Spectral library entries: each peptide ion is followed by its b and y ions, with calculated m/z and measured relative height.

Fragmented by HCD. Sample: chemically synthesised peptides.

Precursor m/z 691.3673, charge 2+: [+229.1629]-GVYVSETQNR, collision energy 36
175.119   54 [y1]
287.192   52 [b1]
289.162   8 [y2]
386.260   65 [b2]
417.220   8 [y3]
518.268   56 [y4]
549.323   98 [b3]
647.311   6 [y5]
648.392   100 [b4]
734.343   42 [y6]
735.424   56 [b5]
833.411   35 [y7]
864.466   80 [b6]
965.514   36 [b7]
996.474   85 [y8]
1093.573   21 [b8]
1095.543   25 [y9]
1207.616   40 [b9]

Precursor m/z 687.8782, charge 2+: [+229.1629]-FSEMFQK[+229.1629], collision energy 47
376.276   50 [y1]
377.239   53 [b1]
464.271   43 [b2]
504.334   21 [y2]
593.313   100 [b3]
651.403   16 [y3]
724.354   37 [b4]
782.443   8 [y4]
871.422   9 [b5]
998.518   4 [y6]

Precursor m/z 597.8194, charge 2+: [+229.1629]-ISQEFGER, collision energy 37
175.119   100 [y1]
304.162   4 [y2]
343.254   42 [b1]
361.183   8 [y3]
430.286   18 [b2]
508.251   48 [y4]
558.345   28 [b3]
637.294   6 [y5]
687.387   66 [b4]
765.353   6 [y6]
834.456   14 [b5]
852.385   40 [y7]
891.477   17 [b6]
1020.520   19 [b7]

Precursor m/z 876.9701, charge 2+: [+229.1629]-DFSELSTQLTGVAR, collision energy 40
175.119   73 [y1]
246.156   10 [y2]
345.197   100 [b1]
402.246   13 [y4]
492.266   20 [b2]
503.294   10 [y5]
579.298   23 [b3]
616.378   7 [y6]
708.340   61 [b4]
744.436   6 [y7]
821.424   29 [b5]
845.484   6 [y8]
908.456   17 [b6]
932.516   15 [y9]
1009.504   5 [b7]
1045.600   14 [y10]
1137.562   11 [b8]
1174.643   5 [y11]
1261.675   10 [y12]
1408.716   21 [b11]

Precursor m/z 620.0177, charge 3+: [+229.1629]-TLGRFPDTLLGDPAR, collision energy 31
175.119   8 [y1]
329.216   3 [b4++]
343.209   58 [y3]
402.750   1 [b5++]
508.790   21 [b7++]
515.257   2 [y5]
559.314   1 [b8++]
615.856   2 [b9++]
628.341   2 [y6]
672.398   3 [b10++]
700.909   2 [b11++]
741.425   1 [y7]
758.422   100 [b12++]
806.948   1 [b13++]
842.473   11 [y8]
1054.553   1 [y10]

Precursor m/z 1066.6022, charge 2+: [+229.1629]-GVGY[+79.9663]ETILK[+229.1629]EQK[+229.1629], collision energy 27
376.276   93 [y1]
386.260   69 [b2]
504.334   100 [y2]
633.377   71 [y3]
815.354   44 [b5]
873.976   40 [y10++]
878.968   28 [b11++]
990.635   74 [y4]
1029.486   44 [b7]
1103.719   70 [y5]
1142.570   47 [b8]
1216.803   34 [y6]
1317.851   36 [y7]
1499.828   33 [b9]
1628.870   56 [b10]
1746.944   30 [y10]

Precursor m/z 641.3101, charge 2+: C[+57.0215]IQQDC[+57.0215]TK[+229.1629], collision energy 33
274.122   63 [b2]
376.276   40 [y1]
402.181   45 [b3]
477.323   56 [y2]
504.753   10 [y6++]
637.354   74 [y3]
752.381   100 [y4]
880.440   88 [y5]
1008.498   55 [y6]